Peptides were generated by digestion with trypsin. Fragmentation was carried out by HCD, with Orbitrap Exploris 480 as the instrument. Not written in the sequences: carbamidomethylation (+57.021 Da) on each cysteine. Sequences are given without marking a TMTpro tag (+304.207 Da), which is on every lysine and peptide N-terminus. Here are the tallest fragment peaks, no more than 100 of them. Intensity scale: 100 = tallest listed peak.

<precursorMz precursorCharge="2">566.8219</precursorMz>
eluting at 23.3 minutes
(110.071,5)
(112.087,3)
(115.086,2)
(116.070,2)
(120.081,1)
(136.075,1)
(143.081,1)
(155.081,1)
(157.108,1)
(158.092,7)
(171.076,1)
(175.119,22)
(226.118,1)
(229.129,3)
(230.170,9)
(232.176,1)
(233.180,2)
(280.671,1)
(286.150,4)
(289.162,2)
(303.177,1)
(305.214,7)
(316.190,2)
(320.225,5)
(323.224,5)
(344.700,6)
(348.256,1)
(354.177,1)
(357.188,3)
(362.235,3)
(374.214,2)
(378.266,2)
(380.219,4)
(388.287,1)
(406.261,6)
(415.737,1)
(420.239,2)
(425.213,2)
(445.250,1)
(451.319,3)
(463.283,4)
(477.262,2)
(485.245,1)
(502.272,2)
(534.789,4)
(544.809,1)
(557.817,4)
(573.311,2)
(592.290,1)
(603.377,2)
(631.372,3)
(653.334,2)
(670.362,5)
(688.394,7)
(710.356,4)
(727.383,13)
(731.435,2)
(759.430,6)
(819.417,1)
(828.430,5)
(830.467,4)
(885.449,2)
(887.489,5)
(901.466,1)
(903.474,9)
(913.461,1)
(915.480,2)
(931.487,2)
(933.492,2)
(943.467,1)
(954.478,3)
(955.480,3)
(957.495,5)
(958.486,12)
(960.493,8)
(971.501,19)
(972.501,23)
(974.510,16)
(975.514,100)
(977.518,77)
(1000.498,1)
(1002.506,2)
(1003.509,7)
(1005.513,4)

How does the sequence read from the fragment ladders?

The neutral mass calculated from the precursor m/z 566.8219 and charge 2+ is 1131.629 Da.

From the C-terminus, the y series, with water plus one proton (19.018) as its origin:
y1 175.119: +156.101 = R
y 303.177: +128.058 = a gap, perhaps Q, or A + G
y 374.214: +71.037 = A
y 445.250: +71.036 = A
y 502.272: +57.022 = G
y 573.311: +71.039 = A
y 670.362: +97.051 = P
y 727.383: +57.021 = G
From the final y ion to the full peptide (MH+): 405.25 = T with the terminal +304.21

b ions, from the N-terminus, starting at a proton (1.007):
b1 406.261: +405.254 = T with the terminal +304.21
b2 463.283: +57.022 = G
b4 631.372: +168.089 = a gap, perhaps A + P
b5 688.394: +57.022 = G
b6 759.430: +71.036 = A
b7 830.467: +71.037 = A
b8 887.489: +57.022 = G
From the final b ion to the full peptide (MH+, water subtracted): 227.14 = a gap, perhaps A + R, or L/I + N, or Q + V

Given the precursor mass, the b ion at 887.489 and the y ion at 175.119 break bonds that are 71.04 apart: A

Sequence matched: TGPAGAAGAR (theoretical mass 1131.632 Da).

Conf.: 99%
Peak annotations:
y1 +R	175.119
y3 +GA	303.177
y4 +A	374.214
y5 +A	445.250
y6 +G	502.272
y7 +A	573.311
y8 +P	670.362
y9 +G	727.383
b1 +T	406.261
b2 +G	463.283
b4 +PA	631.372
b5 +G	688.394
b6 +A	759.430
b7 +A	830.467
b8 +G	887.489
y1-18	157.108
y1-17	158.092
y2-17	229.129
y3-17	286.150
y4-17	357.188
y6-17	485.245
y8-17	653.334
y9-17	710.356
a1	378.266
a4	603.377
a6	731.435
precursor-18^2	557.817
internal-GPA	226.118
internal-PAGAAG	425.213
immonium R-17	112.087
intact tag	305.214